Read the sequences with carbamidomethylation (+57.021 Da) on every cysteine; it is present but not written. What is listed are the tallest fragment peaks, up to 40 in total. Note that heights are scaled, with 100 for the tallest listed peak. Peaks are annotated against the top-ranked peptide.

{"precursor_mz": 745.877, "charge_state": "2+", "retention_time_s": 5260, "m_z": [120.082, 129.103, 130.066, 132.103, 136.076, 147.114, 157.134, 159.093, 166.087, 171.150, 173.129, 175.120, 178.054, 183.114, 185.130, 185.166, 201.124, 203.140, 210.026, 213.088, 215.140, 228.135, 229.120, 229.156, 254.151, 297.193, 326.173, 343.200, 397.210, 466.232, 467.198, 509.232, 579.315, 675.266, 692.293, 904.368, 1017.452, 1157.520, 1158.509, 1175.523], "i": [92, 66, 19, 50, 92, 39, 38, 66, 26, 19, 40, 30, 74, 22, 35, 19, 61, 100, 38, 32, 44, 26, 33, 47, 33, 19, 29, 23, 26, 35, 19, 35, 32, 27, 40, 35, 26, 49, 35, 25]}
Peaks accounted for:
y1: 132.103
y2: 203.140
b2: 229.120
b6: 692.293
b8: 904.368
b9: 1017.452
b11: 1175.523
y2-H2O: 185.130
b6-NH3: 675.266
b11-H2O: 1157.520
b11-NH3: 1158.509
a2: 201.124
internal PDI: 326.173
internal ASIA: 343.200
internal APDI: 397.210
immonium Y: 136.076
Peptide matches:
1. LDNYDAPDIASIAI	99%
Monoisotopic mass: 1489.7300 Da
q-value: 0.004
Observed mass: 1489.739 Da

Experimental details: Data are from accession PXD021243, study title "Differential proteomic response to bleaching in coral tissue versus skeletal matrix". Recorded for this sample: organism: Montipora capitata; material: skeletal matrix; treatment: non-bleached. Digestion protease: trypsin. These are HCD spectra acquired on Q Exactive.